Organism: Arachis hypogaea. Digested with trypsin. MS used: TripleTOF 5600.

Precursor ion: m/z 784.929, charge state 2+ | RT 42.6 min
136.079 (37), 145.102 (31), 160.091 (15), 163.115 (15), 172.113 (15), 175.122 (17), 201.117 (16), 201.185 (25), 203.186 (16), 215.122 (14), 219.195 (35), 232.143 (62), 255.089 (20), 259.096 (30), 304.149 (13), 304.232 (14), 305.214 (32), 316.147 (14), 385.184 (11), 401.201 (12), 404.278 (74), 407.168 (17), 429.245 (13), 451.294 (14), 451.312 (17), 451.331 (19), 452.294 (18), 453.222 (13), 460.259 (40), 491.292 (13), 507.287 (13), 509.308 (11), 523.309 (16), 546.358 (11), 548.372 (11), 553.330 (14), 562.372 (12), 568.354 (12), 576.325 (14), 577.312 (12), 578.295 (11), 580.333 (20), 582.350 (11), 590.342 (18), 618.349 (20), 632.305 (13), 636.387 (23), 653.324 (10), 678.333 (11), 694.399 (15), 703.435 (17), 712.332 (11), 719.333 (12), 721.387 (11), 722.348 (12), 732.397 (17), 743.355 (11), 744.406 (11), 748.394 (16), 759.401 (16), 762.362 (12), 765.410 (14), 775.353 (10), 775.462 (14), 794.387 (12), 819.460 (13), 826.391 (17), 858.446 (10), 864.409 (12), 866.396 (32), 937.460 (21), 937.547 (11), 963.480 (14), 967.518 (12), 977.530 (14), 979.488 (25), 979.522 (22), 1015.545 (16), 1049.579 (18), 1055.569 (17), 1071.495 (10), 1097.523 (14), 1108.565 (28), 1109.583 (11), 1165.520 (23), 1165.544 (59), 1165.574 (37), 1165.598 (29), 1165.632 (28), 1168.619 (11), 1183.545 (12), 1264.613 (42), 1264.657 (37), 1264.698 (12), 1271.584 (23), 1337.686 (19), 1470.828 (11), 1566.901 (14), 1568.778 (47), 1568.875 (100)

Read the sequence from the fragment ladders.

The 2+ precursor ion, m/z 784.929, has neutral mass 1567.843 Da.

The y series is read from the C-terminus and starts from water plus a proton (19.018):
y1 175.122: +156.104 = R
y2 232.143: +57.021 = G
y4 460.259: +228.116 = a gap consistent with D + L/I, or E + V
y6 632.305: +172.046 = a gap consistent with D + G
y7 719.333: +87.028 = S
y8 866.396: +147.063 = F
y9 979.488: +113.092 = L/I
y10 1165.574: +186.086 = W
Last y -> MH+ (whole peptide): 403.28 = V with the terminal +304.21

Reading from the N-terminal end, the b series starts at a proton (1.007):
b1 404.278: +403.271 = V with the terminal +304.21
b3 703.435: +299.157 = a gap consistent with L/I + W
b5 937.547: +234.112 = a gap consistent with A + Y, or F + S, or H + P
b7 1109.583: +172.036 = a gap consistent with D + G
b9 1337.686: +228.103 = a gap consistent with D + L/I, or E + V, or M + P, or N + N
Last b -> MH+ - H2O (whole peptide): 213.15 = an unread stretch

These steps get as far as (itraq8)-VWLFS(172.036 Da)(228.103 Da)GR, leaving the gaps open. Each L may be isoleucine.

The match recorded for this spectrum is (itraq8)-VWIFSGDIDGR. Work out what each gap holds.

Gap 172.036 -> GD (172.048)
Gap 228.103 -> ID (228.111)
Peptide mass: 1567.830 Da (calculated).

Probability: 99%
Ion assignments: 175.122 is y1, 232.143 is y2, 305.214 is intact tag, 404.278 is b1, 460.259 is y4, 562.372 is a2, 632.305 is y6, 703.435 is b3, 719.333 is y7, 866.396 is y8, 937.547 is b5, 979.488 is y9, 1109.583 is b7, 1165.574 is y10, 1337.686 is b9